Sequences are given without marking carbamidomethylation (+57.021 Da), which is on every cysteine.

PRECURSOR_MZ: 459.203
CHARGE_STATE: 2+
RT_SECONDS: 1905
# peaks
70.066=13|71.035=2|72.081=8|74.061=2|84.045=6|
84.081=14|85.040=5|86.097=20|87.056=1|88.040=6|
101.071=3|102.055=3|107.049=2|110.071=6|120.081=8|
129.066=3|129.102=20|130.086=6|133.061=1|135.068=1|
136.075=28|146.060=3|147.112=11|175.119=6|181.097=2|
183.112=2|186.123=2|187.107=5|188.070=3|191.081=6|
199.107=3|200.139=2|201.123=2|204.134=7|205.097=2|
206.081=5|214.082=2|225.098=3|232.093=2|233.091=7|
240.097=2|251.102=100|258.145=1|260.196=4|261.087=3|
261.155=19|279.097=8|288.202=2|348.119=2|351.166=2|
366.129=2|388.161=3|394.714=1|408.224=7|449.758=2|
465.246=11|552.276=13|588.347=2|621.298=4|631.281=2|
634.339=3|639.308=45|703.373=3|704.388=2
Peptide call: DYSSGFGGK, very high, 99%
Modified residues: none | Chemical formula: C40H56N10O15 | Theoretical neutral mass: 916.3927 Da | Bond coverage: 7 of 8 | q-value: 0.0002 | Source protein: Src substrate cortactin (Cttn, Q60598) | Order not fixed by the main ion series: D1-Y2
What each peak is: 147.11 = y1, 204.13 = y2, 261.16 = y3, 408.22 = y4, 465.25 = y5, 552.28 = y6, 639.31 = y7, 279.10 = b2, 366.13 = b3, 129.10 = y1-H2O, 130.09 = y1-NH3, 186.12 = y2-H2O, 187.11 = y2-NH3, 621.30 = y7-H2O, 261.09 = b2-H2O, 348.12 = b3-H2O, 88.04 = a1, 251.10 = a2, 205.10 = int GF, 214.08 = int SSG-H2O, 232.09 = int SSG, 84.08 = imm K-NH3, 120.08 = imm F, 136.08 = imm Y

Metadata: Organism(s): Mus musculus. Conditions of this sample: material: whole brain; genotype: wild type (Grb2 fl/fl control). Peptides were produced with trypsin as the protease. These are HCD spectra acquired on Q Exactive Plus.